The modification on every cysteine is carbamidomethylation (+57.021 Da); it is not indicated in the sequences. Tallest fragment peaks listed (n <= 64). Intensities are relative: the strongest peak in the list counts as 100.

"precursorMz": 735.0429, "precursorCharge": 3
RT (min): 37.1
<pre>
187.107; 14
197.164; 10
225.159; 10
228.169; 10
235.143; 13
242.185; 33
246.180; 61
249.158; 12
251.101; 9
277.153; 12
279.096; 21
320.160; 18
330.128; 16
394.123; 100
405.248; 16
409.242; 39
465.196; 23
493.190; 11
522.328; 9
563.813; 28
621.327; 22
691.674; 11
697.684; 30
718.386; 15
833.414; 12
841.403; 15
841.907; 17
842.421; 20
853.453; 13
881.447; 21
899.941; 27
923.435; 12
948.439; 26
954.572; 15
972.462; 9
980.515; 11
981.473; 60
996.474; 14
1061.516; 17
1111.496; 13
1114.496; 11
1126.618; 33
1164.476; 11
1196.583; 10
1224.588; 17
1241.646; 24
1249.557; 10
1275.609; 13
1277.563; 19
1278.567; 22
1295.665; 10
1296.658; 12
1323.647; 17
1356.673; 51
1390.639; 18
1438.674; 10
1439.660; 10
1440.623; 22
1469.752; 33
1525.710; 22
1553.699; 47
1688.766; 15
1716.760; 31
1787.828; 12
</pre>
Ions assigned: 246.180 y2; 409.242 y3; 522.328 y4; 954.572 y7; 1126.618 y9; 563.813 y9(2+); 1241.646 y10; 621.327 y10(2+); 1356.673 y11; 1469.752 y12; 842.421 y14(2+); 899.941 y15(2+); 981.473 y16(2+); 242.185 b2; 405.248 b3; 1249.557 b11; 841.403 b14(2+); 228.169 y2-H2O; 972.462 y16-H2O(2+); 225.159 b2-NH3; 330.128 int. DDV; 394.123 int. YDD; 493.190 int. YDDV; 841.907 b14(2+) isotope
ID: IKYDDVLDDGDRLYLYVK (prob. 99%)
Modified residues: none; Molecular formula: C101H155N23O32; Precursor error: -6.3 ppm; Explained intensity: 50%; Taxon: Flavobacterium johnsoniae; Order taken from the database: I1-K2, D5-V6, G10-D11, R12-Y14, V17-K18

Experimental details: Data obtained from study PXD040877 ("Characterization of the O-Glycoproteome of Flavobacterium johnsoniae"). Sample: Flavobacterium johnsoniae UW101. Conditions of this sample: strain: UW101; material: soluble fraction; extract: SDS-PAGE gel bands, trypsin digest. Digest: trypsin. Analysis was carried out on Orbitrap Fusion Lumos.